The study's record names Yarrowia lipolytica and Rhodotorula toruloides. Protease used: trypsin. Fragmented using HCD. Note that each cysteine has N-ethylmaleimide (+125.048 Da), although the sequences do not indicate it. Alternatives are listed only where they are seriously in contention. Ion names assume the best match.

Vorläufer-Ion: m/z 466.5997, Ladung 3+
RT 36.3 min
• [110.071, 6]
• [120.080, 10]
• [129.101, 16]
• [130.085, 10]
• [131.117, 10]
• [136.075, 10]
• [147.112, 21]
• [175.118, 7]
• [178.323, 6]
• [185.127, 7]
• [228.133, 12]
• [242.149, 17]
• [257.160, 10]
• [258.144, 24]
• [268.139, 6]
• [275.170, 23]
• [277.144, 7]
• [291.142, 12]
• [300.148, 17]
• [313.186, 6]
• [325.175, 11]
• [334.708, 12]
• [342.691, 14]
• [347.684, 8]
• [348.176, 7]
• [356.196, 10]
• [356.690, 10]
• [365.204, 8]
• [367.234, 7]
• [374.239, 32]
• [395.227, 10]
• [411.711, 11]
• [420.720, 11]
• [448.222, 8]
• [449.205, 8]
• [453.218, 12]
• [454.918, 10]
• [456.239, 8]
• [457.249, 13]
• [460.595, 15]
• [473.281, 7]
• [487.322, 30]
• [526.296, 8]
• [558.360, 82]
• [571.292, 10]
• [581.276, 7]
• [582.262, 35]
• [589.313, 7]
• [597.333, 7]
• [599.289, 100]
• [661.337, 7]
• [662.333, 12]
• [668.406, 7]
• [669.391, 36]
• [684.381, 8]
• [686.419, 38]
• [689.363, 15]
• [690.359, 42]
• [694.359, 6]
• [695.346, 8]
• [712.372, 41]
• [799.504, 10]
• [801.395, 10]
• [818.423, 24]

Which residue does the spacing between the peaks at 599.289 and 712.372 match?
Gap: 113.083 | Match: leucine or isoleucine (L/I) | Residue mass: 113.084

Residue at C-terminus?
Residue: lysine (K).

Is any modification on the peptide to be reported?
No.

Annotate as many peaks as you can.
599.289 b5, 558.360 y5, 712.372 b6, 686.419 y6, 669.391 y6-NH3, 582.262 b5-NH3, 374.239 y3, 487.322 y4, 258.144 y2-NH3, 275.170 y2, 147.112 y1, 242.149 int(LQ), 300.148 b5^2, 129.101 y1-H2O, 460.595 precursor-H2O^3, 291.142 b5-H2O^2, 228.133 int(VQ), 453.218 b4-NH3, 411.711 b7-H2O^2, 420.720 b7^2, 356.690 b6^2, 571.292 a5, 257.160 y2-H2O, 799.504 y7, 130.085 y1-NH3, 456.239 b8^2, 684.381 a6, 695.346 b6-NH3, 347.684 b6-H2O^2, 581.276 b5-H2O, 348.176 b6-NH3^2, 185.127 int(AL), 268.139 b2-NH3, 694.359 b6-H2O, 313.186 int(LQA)

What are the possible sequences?
- QRQGELQALVQK 99%

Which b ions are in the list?
b5, b6, b7 and b8.

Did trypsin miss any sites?
Missed sites: 1, after R2.